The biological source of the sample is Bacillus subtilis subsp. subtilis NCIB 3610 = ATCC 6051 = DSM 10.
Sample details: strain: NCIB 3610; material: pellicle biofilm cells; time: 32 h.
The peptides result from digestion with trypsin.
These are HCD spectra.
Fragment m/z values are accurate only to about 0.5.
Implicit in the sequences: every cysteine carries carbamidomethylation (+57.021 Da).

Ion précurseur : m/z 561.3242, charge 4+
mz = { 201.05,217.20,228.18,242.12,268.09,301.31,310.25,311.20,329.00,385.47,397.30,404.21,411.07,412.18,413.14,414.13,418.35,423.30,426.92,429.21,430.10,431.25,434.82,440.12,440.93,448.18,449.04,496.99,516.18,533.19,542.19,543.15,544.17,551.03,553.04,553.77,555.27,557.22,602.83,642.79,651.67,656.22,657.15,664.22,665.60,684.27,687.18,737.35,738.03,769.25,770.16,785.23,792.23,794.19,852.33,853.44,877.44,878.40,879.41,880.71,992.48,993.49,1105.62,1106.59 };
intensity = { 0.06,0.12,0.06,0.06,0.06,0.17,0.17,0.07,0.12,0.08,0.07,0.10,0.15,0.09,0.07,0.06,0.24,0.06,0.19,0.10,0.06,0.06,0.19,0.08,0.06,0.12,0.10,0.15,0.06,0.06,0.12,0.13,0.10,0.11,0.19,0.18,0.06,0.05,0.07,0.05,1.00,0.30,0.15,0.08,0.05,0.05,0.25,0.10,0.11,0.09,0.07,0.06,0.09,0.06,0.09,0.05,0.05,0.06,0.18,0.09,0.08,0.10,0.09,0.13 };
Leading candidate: HYQLNLTAPVLLSQLFTKR - 99%
Modified residues: none
Formula: C104H168N28O27
Error: +1.9 ppm
Matched intensity: 51%
Cleavages seen: 14 of 18
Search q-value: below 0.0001
Order not shown by the fragments: H1-Q3, T17-R19
Peaks accounted for:
y(11)++	651.67
b(5)+	656.22
y(12)++	687.18
y(11)+++	434.82
y(7)+	879.41
y(9)++	553.77
y(8)++	496.99
b(5)+ iso1	657.15
b(3)-H2O+	411.07
b(4)+	542.19
y(4)+	551.03
b(3)+	429.21
y(13)++	737.35
y(3)+	404.21
b(6)+	769.25
b(7)-H2O+	852.33
y(9)+	1105.62
y(6)+	792.23
y(8)+	992.48
y(5)+	664.22
y(10)++	602.83
y(4)-H2O+	533.19
y(14)++	794.19